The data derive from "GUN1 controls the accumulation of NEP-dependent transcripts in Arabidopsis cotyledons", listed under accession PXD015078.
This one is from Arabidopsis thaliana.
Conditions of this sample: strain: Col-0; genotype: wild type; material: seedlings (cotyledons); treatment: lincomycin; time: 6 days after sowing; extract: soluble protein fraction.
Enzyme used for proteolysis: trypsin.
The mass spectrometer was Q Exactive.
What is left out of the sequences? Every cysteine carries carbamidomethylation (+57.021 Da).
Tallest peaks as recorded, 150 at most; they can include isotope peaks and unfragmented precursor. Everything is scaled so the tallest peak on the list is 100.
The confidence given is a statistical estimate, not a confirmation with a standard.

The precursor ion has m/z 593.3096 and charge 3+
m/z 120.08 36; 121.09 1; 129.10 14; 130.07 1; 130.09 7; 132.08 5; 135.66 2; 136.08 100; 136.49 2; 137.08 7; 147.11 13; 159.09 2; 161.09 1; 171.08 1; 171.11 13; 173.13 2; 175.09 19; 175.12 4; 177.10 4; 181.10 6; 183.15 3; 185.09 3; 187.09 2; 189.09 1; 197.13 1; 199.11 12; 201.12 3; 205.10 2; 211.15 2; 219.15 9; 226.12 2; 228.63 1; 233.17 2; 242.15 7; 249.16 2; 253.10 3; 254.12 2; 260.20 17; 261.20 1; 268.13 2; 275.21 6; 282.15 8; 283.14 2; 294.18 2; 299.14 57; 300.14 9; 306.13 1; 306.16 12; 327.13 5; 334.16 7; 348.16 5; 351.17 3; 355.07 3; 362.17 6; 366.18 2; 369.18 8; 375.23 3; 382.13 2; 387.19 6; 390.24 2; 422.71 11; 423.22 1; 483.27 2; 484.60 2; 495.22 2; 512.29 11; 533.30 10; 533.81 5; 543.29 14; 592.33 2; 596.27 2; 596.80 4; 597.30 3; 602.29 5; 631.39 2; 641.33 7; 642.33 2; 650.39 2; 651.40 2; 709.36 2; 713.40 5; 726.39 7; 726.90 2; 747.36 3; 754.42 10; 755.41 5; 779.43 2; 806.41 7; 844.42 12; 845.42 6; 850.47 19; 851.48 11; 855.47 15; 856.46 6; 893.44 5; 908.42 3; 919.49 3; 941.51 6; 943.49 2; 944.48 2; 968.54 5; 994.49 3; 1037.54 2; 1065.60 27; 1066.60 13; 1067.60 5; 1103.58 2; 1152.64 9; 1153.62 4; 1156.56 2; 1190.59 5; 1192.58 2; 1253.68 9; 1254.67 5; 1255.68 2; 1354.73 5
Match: YYPTTSPLTLEHDIK, 0.99
Mods: none
Chemical formula: C82H124N18O26
Monoisotopic mass: 1776.8934 Da
Precursor error: +7.6 ppm
Intensity explained: 57%
Backbone bonds with an ion: 13 of 14
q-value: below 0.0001
Labelled peaks:
- 136.08: imm(Y)
- 299.14: a2+
- 1065.60: y9+
- 260.20: y2+
- 855.47: y7+
- 129.10: y1-H2O+
- 1066.60: y9+ isotope
- 171.11: internal-PT-CO
- 147.11: y1+
- 199.11: internal-PT
- 512.29: y4+
- 533.30: y9++
- 754.42: y6+
- 300.14: a2+ isotope
- 1152.64: y10+
- 1253.68: y11+
- 137.08: imm(Y) isotope
- 641.33: y5+
- 130.09: y1-NH3+
- 726.39: y13++
- 387.19: internal-PTTS
- 181.10: internal-PT-H2O
- 362.17: internal-YPT
- 327.13: b2+
- 1254.67: y11+ isotope
- 1354.73: y12+
- 968.54: y8+
- 533.81: y9++ isotope
- 1067.60: y9+ 2nd isotope
- 185.09: internal-SP
- 183.15: internal-PL-CO
- 375.23: y3+
- 253.10: internal-HD
- 726.90: y13++ isotope
- 211.15: internal-PL
- 1255.68: y11+ 2nd isotope
- 495.22: internal-LEHD
- 642.33: y5+ isotope
- 484.60: y13+++
- 366.18: internal-HDI
- 261.20: y2+ isotope
- 189.09: internal-TS
- 161.09: internal-TS-CO
- 171.08: internal-TS-H2O